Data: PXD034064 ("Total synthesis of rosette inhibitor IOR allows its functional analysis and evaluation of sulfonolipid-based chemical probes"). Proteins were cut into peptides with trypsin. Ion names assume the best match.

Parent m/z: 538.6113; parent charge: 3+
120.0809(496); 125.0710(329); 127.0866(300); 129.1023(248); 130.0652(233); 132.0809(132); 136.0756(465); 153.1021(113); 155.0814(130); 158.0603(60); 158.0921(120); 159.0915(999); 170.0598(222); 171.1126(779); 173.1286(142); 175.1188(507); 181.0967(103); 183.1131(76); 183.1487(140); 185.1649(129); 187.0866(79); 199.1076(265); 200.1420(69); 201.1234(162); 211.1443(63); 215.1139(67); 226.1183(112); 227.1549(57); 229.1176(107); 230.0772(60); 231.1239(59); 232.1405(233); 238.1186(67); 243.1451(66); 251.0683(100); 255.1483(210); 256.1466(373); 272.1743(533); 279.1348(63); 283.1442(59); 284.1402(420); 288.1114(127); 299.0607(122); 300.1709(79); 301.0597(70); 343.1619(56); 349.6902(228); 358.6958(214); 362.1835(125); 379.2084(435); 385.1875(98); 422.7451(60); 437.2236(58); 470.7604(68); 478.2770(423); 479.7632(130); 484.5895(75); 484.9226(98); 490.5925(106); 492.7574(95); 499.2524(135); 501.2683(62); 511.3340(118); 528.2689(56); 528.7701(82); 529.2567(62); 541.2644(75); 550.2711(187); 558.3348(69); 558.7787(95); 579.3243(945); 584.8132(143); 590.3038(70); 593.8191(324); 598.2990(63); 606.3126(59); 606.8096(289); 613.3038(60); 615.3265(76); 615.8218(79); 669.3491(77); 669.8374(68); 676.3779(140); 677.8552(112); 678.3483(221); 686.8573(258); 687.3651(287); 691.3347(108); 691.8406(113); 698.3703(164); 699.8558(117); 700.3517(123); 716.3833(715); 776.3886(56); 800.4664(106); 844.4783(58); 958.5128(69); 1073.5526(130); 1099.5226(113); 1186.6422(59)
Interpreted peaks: no ion series assigned
Candidates: unknown
Precursor neutral mass: 1612.812 Da